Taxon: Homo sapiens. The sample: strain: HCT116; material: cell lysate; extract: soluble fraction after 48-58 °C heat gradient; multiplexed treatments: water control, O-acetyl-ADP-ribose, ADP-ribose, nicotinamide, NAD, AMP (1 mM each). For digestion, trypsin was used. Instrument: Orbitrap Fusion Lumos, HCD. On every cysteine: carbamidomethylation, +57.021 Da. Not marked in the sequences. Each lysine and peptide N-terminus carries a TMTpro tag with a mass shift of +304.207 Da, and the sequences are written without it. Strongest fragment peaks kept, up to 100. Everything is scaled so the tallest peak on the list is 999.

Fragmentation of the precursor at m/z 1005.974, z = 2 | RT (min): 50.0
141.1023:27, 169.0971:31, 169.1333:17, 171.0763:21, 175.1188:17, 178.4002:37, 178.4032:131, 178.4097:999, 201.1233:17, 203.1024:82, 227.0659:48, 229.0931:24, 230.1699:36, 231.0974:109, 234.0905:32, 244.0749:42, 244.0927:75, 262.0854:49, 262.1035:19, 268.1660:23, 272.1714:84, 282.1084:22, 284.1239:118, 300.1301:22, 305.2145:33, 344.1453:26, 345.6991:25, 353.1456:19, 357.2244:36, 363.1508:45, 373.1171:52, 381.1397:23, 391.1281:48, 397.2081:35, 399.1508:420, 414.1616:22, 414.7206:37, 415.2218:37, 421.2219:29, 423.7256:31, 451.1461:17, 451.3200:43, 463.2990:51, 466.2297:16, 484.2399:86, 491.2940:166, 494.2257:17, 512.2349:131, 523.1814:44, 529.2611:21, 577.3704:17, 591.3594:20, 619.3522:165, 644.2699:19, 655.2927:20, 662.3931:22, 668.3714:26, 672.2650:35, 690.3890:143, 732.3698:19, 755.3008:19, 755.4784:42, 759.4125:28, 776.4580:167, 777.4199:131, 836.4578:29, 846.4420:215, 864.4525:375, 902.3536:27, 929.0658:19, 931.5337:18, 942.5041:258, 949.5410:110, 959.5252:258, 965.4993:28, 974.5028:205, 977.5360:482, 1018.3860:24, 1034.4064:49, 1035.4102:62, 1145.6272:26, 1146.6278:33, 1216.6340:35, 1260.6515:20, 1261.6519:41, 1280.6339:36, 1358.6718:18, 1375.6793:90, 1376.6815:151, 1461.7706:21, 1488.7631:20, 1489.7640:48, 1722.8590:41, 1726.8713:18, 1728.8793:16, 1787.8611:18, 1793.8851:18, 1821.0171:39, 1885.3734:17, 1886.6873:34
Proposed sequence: WQASSLPADDLCTEN
Est. probability: 99%
Alternatives: nothing close
Formula: C79[13C]7H132N20[15N]2O31S; Share of listed intensity explained: 51%; Bond coverage: 12 of 14; Protein match: Cytoplasmic dynein 1 heavy chain 1 (DYNC1H1, Q14204); Protein positions: 3562-3576; Species: Homo sapiens; Measured neutral mass: 2009.933 Da; Specificity: one end was not made by the enzyme; Residues the ladder does not order: P7-A8, E14-N15
Matched peaks:
mz,ion
262.10,y2
363.15,y3
523.18,y4
1034.41,y9
491.29,b1
619.35,b2
690.39,b3
777.42,b4
864.45,b5
977.54,b6
1145.63,b8
1260.65,b9
1375.68,b10
1488.76,b11
244.09,y2-H2O
759.41,b4-H2O
846.44,b5-H2O
959.53,b6-H2O
463.30,a1
591.36,a2
662.39,a3
836.46,a5
949.54,a6
284.12,int(PAD)
344.15,int(DDL)
373.12,int(CTE-H2O)
391.13,int(CTE)
397.21,int(LPAD)
399.15,int(PADD)
512.23,int(PADDL)
672.27,int(PADDLC)
305.21,tag ion
1035.41,y9 M+1
1146.63,b8 M+1
1376.68,b10 M+1